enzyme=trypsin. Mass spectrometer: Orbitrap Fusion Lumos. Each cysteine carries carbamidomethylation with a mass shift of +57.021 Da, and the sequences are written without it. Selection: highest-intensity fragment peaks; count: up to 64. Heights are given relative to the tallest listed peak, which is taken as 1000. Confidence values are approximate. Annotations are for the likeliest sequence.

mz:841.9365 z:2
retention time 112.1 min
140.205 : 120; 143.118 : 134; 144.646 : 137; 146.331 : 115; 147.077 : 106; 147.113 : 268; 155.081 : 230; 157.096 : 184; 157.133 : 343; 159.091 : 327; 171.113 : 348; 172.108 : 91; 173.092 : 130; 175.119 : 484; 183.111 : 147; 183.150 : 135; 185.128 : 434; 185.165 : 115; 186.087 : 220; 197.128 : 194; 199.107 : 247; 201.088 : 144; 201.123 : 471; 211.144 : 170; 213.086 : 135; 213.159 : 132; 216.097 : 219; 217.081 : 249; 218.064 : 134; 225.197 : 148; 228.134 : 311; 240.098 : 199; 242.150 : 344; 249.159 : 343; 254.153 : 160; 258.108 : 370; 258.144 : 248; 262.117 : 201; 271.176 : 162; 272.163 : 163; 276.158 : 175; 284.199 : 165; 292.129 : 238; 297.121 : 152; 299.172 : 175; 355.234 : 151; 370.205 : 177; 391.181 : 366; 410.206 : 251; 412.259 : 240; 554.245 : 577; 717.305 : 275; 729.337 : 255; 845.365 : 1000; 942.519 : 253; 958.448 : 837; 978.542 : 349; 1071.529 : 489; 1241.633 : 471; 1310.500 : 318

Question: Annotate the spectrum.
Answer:
147.113 y(1)+ +K
276.158 y(2)+ +E
391.181 y(3)+ +D
554.245 y(4)+ +Y
717.305 y(5)+ +Y
845.365 y(7)+ +GA
958.448 y(8)+ +L
1071.529 y(9)+ +I
1241.633 y(11)+ +GL
185.128 b(2)+ +IA
258.144 y(2)-H2O+
157.133 a(2)+
186.087 int(GAG)
240.098 int(AEG-H2O)
242.150 int(AGL)
258.108 int(AEG)
292.129 int(GAY)
299.172 int(GAGL)
355.234 int(AGLI)

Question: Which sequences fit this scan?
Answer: IAEGAGLILGAYYDEK, high

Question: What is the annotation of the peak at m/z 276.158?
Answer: m/z 276.158: y(2)+, the last 2 residues (EK), charge 1+.

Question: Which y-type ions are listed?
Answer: y1, y2, y3, y4, y5, y7, y8, y9 and y11.